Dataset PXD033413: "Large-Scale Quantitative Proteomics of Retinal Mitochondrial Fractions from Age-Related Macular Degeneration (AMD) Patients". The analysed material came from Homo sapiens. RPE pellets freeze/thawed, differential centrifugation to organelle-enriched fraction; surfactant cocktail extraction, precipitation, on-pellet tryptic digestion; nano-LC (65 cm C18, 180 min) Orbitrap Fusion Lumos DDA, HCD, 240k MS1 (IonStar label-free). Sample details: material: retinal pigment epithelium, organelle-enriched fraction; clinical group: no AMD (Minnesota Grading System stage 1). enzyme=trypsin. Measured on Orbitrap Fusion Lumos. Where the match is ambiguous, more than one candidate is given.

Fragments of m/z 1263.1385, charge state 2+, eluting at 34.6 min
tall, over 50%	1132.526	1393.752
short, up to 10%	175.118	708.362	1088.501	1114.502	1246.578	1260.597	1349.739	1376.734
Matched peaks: 175.118 = y1; 1114.502 = b10-H2O; 1132.526 = b10; 1376.734 = y13-NH3; 1393.752 = y13
Leading candidate: PSSC(+57.02)LASRC(+57.02)LPGEQILAWAPGVR, 60%
Neutral mass: 2524.262 Da